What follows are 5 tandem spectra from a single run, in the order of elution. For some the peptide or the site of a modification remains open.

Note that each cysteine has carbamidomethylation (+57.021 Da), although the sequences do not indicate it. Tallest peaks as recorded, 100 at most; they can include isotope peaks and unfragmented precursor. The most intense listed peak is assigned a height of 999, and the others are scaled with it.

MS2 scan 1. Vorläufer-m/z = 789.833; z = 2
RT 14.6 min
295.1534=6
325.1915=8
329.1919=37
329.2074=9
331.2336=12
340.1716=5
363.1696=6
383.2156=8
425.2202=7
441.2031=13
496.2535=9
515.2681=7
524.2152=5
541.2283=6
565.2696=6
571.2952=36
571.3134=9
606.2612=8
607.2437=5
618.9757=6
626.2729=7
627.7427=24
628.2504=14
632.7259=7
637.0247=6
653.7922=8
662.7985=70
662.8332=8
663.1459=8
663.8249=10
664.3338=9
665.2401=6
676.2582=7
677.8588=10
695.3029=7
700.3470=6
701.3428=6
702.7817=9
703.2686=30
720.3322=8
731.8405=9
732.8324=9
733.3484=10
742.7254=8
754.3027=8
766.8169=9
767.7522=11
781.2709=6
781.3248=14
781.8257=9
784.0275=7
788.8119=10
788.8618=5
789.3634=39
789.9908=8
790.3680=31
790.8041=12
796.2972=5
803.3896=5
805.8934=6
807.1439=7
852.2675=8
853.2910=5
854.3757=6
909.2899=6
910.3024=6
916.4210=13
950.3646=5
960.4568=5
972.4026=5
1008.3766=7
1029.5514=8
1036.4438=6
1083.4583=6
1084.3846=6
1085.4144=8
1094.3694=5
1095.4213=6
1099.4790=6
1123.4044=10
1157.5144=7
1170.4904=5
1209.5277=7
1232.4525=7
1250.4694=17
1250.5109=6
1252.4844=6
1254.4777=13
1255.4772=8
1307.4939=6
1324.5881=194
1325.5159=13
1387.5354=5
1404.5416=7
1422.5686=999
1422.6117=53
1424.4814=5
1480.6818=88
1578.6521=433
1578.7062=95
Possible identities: {"GVPAGNS(ph)DTEGGQPGR": "85%"}
Calculated monoisotopic mass: 1577.6471 Da
Matched intensity: 71%
Cleavages seen: 8 of 15
Organism: Homo sapiens
What each peak is: 329.1919: y3+, 571.2952: y6+, 916.4210: y9+, 1254.4777: y12+, 627.7427: y12++, 1325.5159: y13+, 1422.5686: y14+, 325.1915: b4+, 496.2535: b6+, 1008.3766: b10+, 1250.4694: b13+, 1404.5416: b15+, 1099.4790: y11-H3PO4+, 1307.4939: y13-H2O+, 1324.5881: y14-H3PO4+, 662.7985: y14-H3PO4++, 702.7817: y14-H2O++, 703.2686: y14-NH3++, 565.2696: b7-H3PO4+, 1232.4525: b13-H2O+, 781.3248: precursor-NH3++, 1578.6521: precursor+, 628.2504: y12++ M+1, 781.8257: precursor-NH3++ M+1, 1255.4772: y12+ M+1

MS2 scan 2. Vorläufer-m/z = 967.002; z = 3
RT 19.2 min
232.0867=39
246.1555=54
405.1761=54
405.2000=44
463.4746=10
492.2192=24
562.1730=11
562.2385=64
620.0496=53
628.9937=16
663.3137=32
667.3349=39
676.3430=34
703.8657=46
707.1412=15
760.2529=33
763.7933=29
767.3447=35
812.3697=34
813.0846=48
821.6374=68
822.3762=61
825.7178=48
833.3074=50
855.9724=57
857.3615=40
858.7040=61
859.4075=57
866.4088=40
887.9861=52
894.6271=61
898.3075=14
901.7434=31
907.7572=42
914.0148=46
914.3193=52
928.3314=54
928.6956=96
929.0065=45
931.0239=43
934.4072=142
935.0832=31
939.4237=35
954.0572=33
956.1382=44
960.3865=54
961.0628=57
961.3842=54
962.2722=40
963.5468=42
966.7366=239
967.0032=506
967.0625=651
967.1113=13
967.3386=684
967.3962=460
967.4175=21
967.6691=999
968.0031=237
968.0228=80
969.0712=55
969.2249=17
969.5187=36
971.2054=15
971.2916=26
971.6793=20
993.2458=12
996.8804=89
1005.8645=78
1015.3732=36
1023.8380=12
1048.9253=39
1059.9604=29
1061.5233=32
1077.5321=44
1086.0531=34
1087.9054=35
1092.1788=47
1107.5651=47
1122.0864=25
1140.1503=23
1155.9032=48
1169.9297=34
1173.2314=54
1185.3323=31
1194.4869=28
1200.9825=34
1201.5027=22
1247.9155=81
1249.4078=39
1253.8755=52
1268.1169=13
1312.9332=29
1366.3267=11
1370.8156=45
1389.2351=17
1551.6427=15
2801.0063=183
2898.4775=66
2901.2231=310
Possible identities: {"AFGESS(ph)TES(ph)DEEEEEGCGHTHCVR": "30%", "AFGESST(ph)ES(ph)DEEEEEGCGHTHCVR": "15%", "AFGES(ph)STES(ph)DEEEEEGCGHTHCVR": "10%"}
What each peak is (first sequence): 405.2000: y6++, 866.4088: y7+, 1005.8645: y16++, 1247.9155: y20++, 405.1761: b4+, 492.2192: b5+, 760.2529: b7+, 1194.4869: y10-H2O+, 967.0032: precursor+++, 967.3386: precursor+++ M+1, 967.6691: precursor+++ M+2, 968.0031: precursor+++ M+3

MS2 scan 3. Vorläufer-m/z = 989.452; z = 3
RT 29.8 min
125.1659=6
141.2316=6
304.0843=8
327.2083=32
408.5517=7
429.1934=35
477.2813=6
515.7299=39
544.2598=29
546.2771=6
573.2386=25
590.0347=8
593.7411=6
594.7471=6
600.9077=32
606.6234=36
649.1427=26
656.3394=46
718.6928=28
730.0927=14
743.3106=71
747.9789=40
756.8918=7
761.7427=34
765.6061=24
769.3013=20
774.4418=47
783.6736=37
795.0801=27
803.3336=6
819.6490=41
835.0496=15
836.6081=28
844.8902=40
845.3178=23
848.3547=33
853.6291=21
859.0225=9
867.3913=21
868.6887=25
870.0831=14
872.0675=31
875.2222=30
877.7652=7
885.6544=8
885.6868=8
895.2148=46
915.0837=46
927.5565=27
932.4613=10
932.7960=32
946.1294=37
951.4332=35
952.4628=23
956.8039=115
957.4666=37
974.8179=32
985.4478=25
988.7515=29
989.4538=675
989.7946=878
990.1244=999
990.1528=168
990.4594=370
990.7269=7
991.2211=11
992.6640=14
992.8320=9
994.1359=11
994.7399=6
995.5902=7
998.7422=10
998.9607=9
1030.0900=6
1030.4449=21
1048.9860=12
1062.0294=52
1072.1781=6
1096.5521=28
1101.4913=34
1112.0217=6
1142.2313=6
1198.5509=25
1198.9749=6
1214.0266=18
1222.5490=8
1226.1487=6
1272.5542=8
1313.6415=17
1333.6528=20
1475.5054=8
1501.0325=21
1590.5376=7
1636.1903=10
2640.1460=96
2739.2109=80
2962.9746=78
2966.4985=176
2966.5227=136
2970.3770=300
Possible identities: {"NIVVDDITEQKPEPQDDGKSTES(ph)DVK": "35%", "NIVVDDITEQKPEPQDDGKS(ph)TESDVK": "15%", "NIVVDDITEQKPEPQDDGKST(ph)ESDVK": "10%"}
What each peak is (first sequence): 845.3178: y7+, 1030.4449: y9+, 515.7299: y9++, 573.2386: y10++, 743.3106: y13++, 2640.1460: y23+, 2739.2109: y24+, 327.2083: b3+, 932.4613: y9-H3PO4+, 956.8039: precursor-H3PO4+++, 989.4538: precursor+++, 989.7946: precursor+++ M+1, 990.1244: precursor+++ M+2, 990.4594: precursor+++ M+3

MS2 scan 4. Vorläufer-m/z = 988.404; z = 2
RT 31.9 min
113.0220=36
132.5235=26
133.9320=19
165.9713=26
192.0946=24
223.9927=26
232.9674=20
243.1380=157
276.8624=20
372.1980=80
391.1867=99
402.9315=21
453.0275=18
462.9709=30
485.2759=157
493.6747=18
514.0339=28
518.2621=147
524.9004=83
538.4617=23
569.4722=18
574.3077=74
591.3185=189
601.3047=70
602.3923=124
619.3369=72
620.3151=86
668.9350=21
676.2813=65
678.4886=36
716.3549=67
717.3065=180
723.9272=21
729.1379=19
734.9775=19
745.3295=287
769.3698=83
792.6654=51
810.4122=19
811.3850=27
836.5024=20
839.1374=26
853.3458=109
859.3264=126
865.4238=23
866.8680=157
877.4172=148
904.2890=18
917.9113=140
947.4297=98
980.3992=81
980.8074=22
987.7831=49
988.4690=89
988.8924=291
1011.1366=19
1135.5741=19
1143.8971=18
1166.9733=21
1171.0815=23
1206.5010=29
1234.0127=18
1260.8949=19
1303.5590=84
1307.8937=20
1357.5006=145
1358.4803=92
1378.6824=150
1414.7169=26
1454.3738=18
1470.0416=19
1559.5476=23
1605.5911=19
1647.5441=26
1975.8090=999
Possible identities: {"ELFQTPCTDNPTT(ph)DEK": "45%", "ELFQTPCTDNPT(ph)TDEK": "40%", "ELFQTPCT(ph)DNPTTDEK": "5%"}
Organism: Homo sapiens
What each peak is (first sequence): 391.1867: y3+, 1357.5006: y11+, 243.1380: b2+, 518.2621: b4+, 716.3549: b6+, 1206.5010: b10+, 1303.5590: b11+, 372.1980: b3-H2O+, 601.3047: b5-H2O+, 1975.8090: precursor+

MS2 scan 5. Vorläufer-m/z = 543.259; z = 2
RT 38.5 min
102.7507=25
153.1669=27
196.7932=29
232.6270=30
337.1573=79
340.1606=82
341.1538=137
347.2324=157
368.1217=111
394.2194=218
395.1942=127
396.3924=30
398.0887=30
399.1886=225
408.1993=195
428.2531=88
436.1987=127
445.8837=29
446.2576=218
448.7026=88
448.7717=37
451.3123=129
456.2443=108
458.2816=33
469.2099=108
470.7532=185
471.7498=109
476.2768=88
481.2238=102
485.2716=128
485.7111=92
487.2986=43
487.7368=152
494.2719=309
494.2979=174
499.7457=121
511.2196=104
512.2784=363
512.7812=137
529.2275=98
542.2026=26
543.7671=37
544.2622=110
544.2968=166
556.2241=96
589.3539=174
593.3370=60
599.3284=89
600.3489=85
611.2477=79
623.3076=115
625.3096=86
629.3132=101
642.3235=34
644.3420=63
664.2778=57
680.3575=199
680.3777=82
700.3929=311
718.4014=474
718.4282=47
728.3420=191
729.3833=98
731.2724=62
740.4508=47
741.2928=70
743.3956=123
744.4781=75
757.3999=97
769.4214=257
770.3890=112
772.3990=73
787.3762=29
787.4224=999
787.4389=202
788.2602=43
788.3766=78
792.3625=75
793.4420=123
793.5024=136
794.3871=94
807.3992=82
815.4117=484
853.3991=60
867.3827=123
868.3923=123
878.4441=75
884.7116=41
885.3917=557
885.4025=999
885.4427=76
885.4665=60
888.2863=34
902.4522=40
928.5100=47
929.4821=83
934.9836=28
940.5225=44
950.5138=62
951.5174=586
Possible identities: {"SLS(ph)ELESLK": "99%"}
Calculated monoisotopic mass: 1084.5053 Da
Matched intensity: 33%
Cleavages seen: 6 of 8
Organism: Homo sapiens
What each peak is: 347.2324: y3+, 476.2768: y4+, 589.3539: y5+, 718.4014: y6+, 885.3917: y7+, 499.7457: y8++, 368.1217: b3+, 700.3929: y6-H2O+, 787.4224: y7-H3PO4+, 867.3827: y7-H2O+, 394.2194: y7-H3PO4++, 399.1886: b4-H3PO4+, 512.2784: b5-H3PO4+, 728.3420: b7-H3PO4+, 494.2719: precursor-H3PO4++, 868.3923: y7-H2O+ M+1

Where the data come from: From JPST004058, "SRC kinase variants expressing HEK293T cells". Organism: Homo sapiens. Experimental condition: strain: HEK293T; material: cell lysate; extract: TiO2 phosphopeptide enrichment. The proteins underwent trypsin digestion.